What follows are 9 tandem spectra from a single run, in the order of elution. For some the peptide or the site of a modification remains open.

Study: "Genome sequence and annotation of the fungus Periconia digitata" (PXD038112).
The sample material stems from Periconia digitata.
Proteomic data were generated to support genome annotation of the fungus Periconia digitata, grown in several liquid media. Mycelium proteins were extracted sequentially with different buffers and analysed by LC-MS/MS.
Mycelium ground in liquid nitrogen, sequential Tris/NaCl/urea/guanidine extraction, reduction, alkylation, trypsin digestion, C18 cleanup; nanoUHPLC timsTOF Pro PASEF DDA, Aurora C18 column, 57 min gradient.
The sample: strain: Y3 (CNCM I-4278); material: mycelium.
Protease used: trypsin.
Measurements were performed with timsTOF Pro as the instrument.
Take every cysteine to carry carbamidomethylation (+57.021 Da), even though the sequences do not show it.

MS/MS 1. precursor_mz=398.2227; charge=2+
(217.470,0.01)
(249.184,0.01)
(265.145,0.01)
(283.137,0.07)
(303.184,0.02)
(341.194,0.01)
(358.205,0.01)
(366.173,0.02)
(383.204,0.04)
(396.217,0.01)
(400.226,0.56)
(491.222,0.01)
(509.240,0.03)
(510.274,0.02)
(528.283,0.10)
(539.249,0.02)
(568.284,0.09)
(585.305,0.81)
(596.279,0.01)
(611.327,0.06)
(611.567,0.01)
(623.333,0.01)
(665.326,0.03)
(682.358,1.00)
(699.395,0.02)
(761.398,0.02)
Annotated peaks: 682.358: y7, 585.305: y6, 400.226: y4, 528.283: y5, 568.284: y6-NH3, 283.137: PGQ internal, 383.204: y4-NH3, 665.326: y7-NH3, 396.217: b4
Candidate: LPGQPAGR, 95%

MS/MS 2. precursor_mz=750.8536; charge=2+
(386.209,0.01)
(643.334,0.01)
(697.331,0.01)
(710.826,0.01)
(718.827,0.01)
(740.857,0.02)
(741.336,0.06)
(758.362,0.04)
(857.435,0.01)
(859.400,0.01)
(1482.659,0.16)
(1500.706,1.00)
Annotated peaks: 741.336: y7-NH3, 758.362: y7, 857.435: y8, 643.334: y6
Candidate: EKEGAEVDPEAQAK, 60%

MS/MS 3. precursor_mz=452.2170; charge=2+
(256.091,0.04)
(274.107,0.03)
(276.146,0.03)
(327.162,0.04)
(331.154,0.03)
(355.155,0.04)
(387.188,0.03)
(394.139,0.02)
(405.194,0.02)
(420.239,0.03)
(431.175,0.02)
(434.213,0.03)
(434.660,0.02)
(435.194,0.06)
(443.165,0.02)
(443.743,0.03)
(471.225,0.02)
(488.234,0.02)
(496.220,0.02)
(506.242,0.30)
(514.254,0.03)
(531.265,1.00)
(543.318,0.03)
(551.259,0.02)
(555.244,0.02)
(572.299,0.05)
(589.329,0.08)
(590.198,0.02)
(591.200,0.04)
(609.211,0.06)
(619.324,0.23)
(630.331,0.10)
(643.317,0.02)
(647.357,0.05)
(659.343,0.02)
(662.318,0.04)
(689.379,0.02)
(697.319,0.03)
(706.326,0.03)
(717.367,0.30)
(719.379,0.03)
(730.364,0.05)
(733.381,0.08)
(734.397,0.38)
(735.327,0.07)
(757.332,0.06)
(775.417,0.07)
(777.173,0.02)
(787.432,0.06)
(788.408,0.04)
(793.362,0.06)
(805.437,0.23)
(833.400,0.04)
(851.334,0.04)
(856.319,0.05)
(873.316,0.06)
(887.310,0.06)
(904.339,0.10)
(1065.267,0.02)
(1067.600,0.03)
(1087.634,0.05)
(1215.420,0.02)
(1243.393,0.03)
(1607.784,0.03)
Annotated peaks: 531.265: y4, 717.367: y6, 630.331: y5, 256.091: b3-H2O, 355.155: b4-H2O, 434.213: y3
Candidate: ADSVPMQR, 85%

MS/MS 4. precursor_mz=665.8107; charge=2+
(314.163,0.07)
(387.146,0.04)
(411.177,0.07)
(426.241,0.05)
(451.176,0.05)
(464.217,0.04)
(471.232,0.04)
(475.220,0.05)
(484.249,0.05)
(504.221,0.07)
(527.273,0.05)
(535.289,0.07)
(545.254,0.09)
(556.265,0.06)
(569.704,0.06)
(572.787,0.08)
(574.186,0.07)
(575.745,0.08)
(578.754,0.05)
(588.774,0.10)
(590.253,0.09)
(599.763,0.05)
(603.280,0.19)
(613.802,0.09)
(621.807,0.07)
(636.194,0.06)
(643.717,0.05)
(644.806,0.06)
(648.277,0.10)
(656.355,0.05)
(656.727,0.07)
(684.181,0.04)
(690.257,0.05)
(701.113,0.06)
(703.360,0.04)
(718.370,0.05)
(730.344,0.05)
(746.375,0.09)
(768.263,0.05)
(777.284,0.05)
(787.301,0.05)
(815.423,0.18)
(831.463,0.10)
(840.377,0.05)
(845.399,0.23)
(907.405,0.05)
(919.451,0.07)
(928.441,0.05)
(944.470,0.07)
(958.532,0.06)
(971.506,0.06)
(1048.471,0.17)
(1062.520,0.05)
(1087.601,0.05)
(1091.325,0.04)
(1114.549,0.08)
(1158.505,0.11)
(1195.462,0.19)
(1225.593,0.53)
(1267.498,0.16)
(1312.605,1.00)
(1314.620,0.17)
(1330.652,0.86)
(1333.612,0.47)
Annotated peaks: 845.399: y7, 603.280: y5, 944.470: y8, 475.220: y4, 387.146: b3
Candidate: QEEVELQGENR, 70%

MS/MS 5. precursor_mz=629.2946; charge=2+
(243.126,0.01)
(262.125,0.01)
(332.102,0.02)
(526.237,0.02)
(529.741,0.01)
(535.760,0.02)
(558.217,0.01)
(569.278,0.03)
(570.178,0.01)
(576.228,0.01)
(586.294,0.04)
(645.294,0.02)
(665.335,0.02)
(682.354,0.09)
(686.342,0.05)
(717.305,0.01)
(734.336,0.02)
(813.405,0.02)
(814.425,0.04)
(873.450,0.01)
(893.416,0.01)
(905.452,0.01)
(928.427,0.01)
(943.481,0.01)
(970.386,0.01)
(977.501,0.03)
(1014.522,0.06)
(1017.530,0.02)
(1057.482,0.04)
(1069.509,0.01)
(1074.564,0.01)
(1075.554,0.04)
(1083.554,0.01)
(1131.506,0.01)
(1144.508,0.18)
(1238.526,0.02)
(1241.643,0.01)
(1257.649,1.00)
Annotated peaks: no ion series assigned
Candidate: unassigned

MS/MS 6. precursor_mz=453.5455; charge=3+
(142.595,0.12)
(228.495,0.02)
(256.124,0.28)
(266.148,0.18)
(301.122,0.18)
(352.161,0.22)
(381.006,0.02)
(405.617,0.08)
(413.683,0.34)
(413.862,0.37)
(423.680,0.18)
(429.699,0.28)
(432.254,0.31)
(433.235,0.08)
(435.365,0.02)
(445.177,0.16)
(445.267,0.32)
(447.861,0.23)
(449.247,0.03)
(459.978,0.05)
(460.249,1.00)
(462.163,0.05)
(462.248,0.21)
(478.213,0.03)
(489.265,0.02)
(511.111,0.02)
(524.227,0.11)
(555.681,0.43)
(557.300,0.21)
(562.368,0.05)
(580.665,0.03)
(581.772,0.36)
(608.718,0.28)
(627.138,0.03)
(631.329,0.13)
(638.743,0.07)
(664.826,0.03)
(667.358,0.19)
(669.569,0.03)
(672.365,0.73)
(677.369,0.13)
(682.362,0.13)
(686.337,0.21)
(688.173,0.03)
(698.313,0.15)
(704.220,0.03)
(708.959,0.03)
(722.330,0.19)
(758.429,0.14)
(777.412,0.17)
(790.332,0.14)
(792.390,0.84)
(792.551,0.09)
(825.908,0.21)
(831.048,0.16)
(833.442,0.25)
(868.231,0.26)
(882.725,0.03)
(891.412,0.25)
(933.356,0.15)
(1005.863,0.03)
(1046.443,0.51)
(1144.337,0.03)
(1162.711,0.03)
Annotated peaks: no ion series assigned
Candidate: no confident match

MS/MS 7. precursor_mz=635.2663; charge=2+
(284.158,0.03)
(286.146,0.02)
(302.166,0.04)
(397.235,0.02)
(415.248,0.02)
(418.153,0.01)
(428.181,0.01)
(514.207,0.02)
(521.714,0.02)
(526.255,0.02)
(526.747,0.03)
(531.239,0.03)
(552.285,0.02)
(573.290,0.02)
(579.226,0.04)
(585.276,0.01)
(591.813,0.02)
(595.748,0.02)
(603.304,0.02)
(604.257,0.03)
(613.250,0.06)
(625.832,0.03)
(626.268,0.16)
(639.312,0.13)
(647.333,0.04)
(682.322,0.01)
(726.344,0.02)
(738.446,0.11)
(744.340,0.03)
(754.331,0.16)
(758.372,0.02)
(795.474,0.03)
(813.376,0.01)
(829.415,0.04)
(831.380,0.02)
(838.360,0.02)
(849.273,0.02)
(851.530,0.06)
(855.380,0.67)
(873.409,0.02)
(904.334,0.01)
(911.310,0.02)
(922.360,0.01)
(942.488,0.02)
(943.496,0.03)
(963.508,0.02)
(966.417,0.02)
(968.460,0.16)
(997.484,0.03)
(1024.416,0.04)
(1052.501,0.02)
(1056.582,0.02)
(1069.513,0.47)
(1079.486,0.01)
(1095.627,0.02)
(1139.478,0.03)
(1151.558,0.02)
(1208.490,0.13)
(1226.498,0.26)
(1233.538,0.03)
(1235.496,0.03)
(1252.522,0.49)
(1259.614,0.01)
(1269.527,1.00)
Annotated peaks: no ion series assigned
Candidate: unidentified

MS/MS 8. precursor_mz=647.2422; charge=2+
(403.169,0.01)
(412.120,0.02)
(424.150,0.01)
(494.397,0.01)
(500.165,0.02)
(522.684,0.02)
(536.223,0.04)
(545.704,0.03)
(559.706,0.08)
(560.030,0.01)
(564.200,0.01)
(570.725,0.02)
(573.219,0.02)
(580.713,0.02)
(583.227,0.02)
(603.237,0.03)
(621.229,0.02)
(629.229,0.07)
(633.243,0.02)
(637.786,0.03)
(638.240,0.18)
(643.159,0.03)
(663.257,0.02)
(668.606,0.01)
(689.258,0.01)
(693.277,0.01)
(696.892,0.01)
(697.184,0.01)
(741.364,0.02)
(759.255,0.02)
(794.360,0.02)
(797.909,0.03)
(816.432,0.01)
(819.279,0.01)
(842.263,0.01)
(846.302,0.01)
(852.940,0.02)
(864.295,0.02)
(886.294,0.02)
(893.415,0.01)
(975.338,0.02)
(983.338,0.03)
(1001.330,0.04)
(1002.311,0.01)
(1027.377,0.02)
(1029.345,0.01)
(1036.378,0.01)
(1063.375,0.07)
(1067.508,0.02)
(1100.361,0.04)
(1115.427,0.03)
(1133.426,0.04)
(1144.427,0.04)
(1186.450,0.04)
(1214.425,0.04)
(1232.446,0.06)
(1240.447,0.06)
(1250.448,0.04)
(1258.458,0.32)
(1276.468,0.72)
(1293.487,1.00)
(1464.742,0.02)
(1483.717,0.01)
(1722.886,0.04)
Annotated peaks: no ion series assigned
Candidate: no peptide assigned

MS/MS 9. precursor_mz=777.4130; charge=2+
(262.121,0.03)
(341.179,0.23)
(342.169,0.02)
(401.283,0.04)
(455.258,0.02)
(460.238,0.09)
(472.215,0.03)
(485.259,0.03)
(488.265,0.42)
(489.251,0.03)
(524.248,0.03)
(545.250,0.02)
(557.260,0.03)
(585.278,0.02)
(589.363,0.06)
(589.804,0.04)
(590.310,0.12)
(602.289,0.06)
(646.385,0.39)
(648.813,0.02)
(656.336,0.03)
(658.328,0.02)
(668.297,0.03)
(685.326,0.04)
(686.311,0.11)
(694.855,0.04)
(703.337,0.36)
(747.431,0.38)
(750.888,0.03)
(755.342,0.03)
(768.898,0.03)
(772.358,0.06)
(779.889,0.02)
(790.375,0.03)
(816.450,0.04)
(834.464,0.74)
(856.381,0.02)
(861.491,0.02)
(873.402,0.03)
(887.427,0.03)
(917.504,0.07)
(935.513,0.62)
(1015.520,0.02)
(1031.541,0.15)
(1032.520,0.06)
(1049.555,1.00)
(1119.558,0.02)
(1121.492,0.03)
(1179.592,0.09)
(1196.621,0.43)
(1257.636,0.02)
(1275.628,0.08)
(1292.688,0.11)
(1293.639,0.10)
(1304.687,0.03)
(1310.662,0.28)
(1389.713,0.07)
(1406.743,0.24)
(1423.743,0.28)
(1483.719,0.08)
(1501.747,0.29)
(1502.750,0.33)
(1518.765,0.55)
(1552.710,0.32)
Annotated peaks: no ion series assigned
Candidate: unknown